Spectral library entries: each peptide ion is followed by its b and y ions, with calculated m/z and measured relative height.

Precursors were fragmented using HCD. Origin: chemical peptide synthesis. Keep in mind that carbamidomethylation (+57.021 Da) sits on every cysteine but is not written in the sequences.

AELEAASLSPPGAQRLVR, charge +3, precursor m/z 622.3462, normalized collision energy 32
175.119	16	y1
201.087	46	b2
314.171	26	b3
443.214	9	b4
497.301	40	y9²⁺
514.251	3	b5
540.817	52	y10²⁺
585.288	2	b6
597.359	29	y11²⁺
640.875	88	y12²⁺
676.394	79	y13²⁺
711.912	100	y14²⁺
776.434	71	y15²⁺
832.976	32	y16²⁺
872.436	3	b9

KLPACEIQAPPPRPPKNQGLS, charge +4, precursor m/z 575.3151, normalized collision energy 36
106.050	9	y1
219.134	1	y2
242.186	9	b2
285.657	2	b5²⁺
339.239	1	b3
350.178	8	b6²⁺
397.560	1	y11³⁺
404.214	1	y4
406.720	3	b7²⁺
410.276	5	b4
429.910	12	y12³⁺
470.750	3	b8²⁺
498.783	1	y9²⁺
506.268	3	b9²⁺
518.257	1	y5
547.309	8	y10²⁺
570.307	8	b5
595.836	47	y11²⁺
630.328	2	y17³⁺
644.362	100	y12²⁺
646.352	1	y6
679.881	22	y13²⁺
686.358	2	y19³⁺
699.349	32	b6
743.405	1	y7
743.910	5	y14²⁺
800.452	1	y15²⁺
812.433	10	b7
840.457	8	y8
940.492	4	b8
1011.529	2	b9
1093.611	6	y10
1190.664	7	y11
1287.717	2	y12

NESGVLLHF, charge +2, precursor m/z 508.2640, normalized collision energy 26
166.086	3	y1
244.093	100	b2
265.160	1	y4²⁺
303.145	44	y2
314.694	1	y5²⁺
331.125	13	b3
343.205	3	y6²⁺
386.721	2	y7²⁺
388.146	4	b4
416.229	19	y3
425.725	3	b8²⁺
451.243	2	y8²⁺
487.215	4	b5
529.313	39	y4
600.299	1	b6
628.382	7	y5
685.403	33	y6
713.383	1	b7
772.435	99	y7
850.442	1	b8
901.478	4	y8

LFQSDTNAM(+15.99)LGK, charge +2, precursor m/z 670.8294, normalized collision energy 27
147.113	4	y1
204.134	22	y2
261.160	44	b2
317.218	16	y3
375.694	1	y7²⁺
389.218	21	b3
433.208	1	y8²⁺
464.254	12	y4
476.250	5	b4
476.724	1	y9²⁺
535.291	13	y5
540.753	35	y10²⁺
591.277	4	b5
614.287	19	y11²⁺
649.334	15	y6
692.325	1	b6
750.381	23	y7
806.368	1	b7
865.408	27	y8
952.440	100	y9
1024.440	2	b9
1080.499	52	y10
1137.525	2	b10
1194.546	1	b11
1227.567	5	y11

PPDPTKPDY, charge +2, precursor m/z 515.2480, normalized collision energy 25
182.081	6	y1
195.113	5	b2
297.108	3	y2
310.140	40	b3
318.671	1	b6²⁺
360.682	7	y6²⁺
367.198	9	b7²⁺
394.161	47	y3
407.193	1	b4
418.195	3	y7²⁺
424.711	79	b8²⁺
466.722	100	y8²⁺
508.240	5	b5
522.256	5	y4
623.304	2	y5
636.335	48	b6
720.356	61	y6
835.383	13	y7
848.415	3	b8
932.436	32	y8

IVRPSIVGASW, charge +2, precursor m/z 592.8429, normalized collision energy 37
205.097	100	y1
213.160	4	b2
277.176	1	b5²⁺
292.129	87	y2
333.719	1	b6²⁺
363.166	1	y3
369.261	33	b3
383.253	3	b7²⁺
411.763	7	b8²⁺
420.188	1	y4
447.282	3	b9²⁺
490.798	1	b10²⁺
519.256	1	y5
553.346	12	b5
666.430	47	b6
765.498	28	b7
822.520	65	b8
893.557	56	b9
972.526	7	y9
980.589	39	b10
1071.595	2	y10

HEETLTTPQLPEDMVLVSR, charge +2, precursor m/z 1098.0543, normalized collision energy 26
175.119	4	y1
262.151	15	y2
267.109	22	b2
361.219	7	y3
396.151	11	b3
474.303	4	y4
497.199	10	b4
610.283	28	b5
704.412	15	y6
711.331	24	b6
812.378	63	b7
1037.490	8	b9
1045.535	44	y9
1150.574	25	b10
1158.619	9	y10
1383.730	100	y12
1484.778	21	y13
1585.825	15	y14

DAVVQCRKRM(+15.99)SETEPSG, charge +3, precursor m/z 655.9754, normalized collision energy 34
163.071	5	y2
187.071	13	b2
260.124	65	y3
286.140	8	b3
385.208	1	b4
389.167	1	y4
513.267	1	b5
557.301	1	b9²⁺
630.819	1	b10²⁺
647.314	1	y11²⁺
673.297	1	b6
674.335	1	b11²⁺
727.330	1	y12²⁺
738.856	6	b12²⁺
789.380	7	b13²⁺
791.359	4	y13²⁺
829.398	1	b7
840.893	11	y14²⁺
853.901	100	b14²⁺
890.427	3	y15²⁺

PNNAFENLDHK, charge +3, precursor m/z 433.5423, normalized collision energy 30
142.589	2	y2²⁺
147.113	8	y1
200.103	1	y3²⁺
212.103	24	b2
256.645	3	y4²⁺
284.172	51	y2
313.666	4	y5²⁺
326.146	57	b3
378.188	2	y6²⁺
397.183	100	b4
399.199	27	y3
451.722	4	y7²⁺
487.241	2	y8²⁺
512.283	23	y4
544.251	20	b5
544.262	20	y9²⁺
576.757	1	b10²⁺
601.283	2	y10²⁺
626.326	33	y5
673.294	6	b6
755.368	18	y6
787.337	3	b7
902.437	9	y7
973.474	4	y8

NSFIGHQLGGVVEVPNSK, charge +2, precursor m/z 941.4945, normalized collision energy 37
147.113	6	y1
202.082	12	b2
234.145	28	y2
348.188	17	y3
349.151	23	b3
445.241	100	y4
462.235	3	b4
544.309	9	y5
656.315	16	b6
673.352	12	y6
772.420	2	y7
784.374	18	b7
897.458	11	b8
954.479	2	b9
985.531	5	y10
1011.501	14	b10
1098.615	2	y11
1110.569	13	b11
1209.637	8	b12
1338.680	8	b13
1437.749	2	b14

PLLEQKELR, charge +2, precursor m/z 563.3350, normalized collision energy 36
175.119	22	y1
211.144	56	b2
288.203	28	y2
324.228	10	b3
337.203	2	y5²⁺
401.725	4	y6²⁺
417.246	10	y3
453.271	5	b4
458.267	17	y7²⁺
514.809	9	y8²⁺
545.341	18	y4
581.329	2	b5
673.399	34	y5
802.442	63	y6
838.467	2	b7
915.526	100	y7
1028.610	34	y8

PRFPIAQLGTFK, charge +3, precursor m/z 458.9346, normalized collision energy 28
147.113	25	y1
201.118	13	b3²⁺
249.645	53	b4²⁺
254.161	17	b2
283.171	10	y5²⁺
294.181	23	y2
306.187	30	b5²⁺
341.705	31	b6²⁺
395.229	14	y3
401.230	86	b3
405.735	39	b7²⁺
452.250	100	y4
462.277	6	b8²⁺
565.334	97	y5
611.366	92	b5
639.372	11	y11²⁺
682.404	63	b6
693.393	43	y6
764.430	93	y7
810.462	40	b7